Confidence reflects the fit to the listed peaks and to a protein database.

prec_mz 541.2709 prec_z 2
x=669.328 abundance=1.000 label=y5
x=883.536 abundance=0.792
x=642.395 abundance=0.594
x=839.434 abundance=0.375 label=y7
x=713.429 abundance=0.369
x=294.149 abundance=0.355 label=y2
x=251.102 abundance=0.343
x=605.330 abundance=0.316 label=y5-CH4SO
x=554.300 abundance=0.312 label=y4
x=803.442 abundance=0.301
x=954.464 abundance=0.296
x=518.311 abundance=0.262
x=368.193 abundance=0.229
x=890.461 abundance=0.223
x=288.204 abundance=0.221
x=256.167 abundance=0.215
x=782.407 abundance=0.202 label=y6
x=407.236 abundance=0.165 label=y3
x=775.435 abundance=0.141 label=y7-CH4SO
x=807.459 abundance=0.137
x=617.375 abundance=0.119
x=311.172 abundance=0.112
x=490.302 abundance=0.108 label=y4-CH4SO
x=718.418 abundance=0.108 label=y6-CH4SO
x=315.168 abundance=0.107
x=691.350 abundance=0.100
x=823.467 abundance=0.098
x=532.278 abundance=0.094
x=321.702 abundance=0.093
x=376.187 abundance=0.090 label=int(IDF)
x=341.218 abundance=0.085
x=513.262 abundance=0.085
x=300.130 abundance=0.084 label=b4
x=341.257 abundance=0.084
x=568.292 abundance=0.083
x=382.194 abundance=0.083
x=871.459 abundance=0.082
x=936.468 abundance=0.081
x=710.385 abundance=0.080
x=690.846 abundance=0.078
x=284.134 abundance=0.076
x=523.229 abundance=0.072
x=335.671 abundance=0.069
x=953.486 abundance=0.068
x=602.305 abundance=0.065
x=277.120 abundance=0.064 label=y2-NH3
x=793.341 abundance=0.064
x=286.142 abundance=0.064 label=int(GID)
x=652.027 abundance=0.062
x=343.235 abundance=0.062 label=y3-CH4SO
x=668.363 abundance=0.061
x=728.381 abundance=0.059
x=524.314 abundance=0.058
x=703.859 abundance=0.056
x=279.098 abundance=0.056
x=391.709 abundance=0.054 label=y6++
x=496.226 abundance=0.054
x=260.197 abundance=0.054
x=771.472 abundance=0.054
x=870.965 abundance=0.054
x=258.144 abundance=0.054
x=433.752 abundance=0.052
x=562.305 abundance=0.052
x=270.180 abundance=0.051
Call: GANGIDFLM(+15.99)K
Match confidence: very high
Modified residues: oxidation on M9
Formula: C47H76N12O15S
Calculated monoisotopic mass: 1080.5274 Da
Explained intensity: 35%
Cleavages seen: 6 of 9
Neutral mass: 1080.527 Da
Residues the ladder does not order: G1-N3, M9-K10

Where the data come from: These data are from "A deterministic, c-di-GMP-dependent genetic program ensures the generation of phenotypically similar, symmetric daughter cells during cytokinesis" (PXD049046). Sample from Myxococcus xanthus. Conditions of this sample: material: cells; treatment: biotin 100 µM and cephalexin 35 µg/ml; time: 4 h; medium: 1% CTT liquid medium; extract: streptavidin enrichment of biotinylated proteins, on-bead tryptic digest. Digestion: trypsin. Spectra were acquired by HCD fragmentation; the instrument was Orbitrap Exploris 480.